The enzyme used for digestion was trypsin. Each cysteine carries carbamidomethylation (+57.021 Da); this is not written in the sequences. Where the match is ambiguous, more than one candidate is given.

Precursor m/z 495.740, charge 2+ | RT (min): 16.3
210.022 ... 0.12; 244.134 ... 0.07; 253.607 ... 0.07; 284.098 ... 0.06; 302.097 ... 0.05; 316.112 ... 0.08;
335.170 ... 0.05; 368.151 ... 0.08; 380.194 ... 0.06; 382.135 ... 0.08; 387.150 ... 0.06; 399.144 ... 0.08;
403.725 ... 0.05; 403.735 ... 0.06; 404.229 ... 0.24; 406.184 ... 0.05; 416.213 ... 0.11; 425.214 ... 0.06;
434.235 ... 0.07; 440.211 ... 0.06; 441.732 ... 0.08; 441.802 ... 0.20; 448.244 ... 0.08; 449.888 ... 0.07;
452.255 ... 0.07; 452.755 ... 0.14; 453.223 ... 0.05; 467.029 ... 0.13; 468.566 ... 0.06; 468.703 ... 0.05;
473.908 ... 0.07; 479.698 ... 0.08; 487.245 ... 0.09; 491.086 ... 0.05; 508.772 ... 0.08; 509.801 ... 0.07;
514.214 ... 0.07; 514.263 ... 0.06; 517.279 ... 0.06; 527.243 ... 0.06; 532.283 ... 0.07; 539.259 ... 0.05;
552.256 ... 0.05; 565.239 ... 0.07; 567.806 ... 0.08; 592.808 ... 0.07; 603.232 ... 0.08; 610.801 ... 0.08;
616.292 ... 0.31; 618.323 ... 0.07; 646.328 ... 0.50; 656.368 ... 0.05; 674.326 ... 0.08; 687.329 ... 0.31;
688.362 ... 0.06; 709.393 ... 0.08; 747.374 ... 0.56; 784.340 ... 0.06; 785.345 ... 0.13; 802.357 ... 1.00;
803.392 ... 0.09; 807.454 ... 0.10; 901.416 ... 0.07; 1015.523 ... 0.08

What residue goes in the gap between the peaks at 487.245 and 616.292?
The peaks are 129.047 apart, matching glutamate (E) with residue mass 129.043.

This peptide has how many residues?
10 residues in total.

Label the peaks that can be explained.
416.21 [b4], 487.25 [b5 +A], 616.29 [b6 +E], 687.33 [b7 +A], 802.36 [b8 +D], 901.42 [b9 +V], 784.34 [b8-18], 316.11 [internal DAE], 387.15 [internal DAEA]

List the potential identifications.
KATDAEADVA
Assignment confidence: 0.98

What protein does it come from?
Tropomyosin beta chain (TPM2, P07951), residues 77 to 86; number of other genes with the same peptide: 1.

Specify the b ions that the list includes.
b4, b5, b6, b7, b8 and b9.

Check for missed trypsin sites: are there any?
1; cleavage was missed after K1.

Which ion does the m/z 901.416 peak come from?
m/z 901.416 corresponds to b9, i.e. the first 9 residues (KATDAEADV), charge 1+.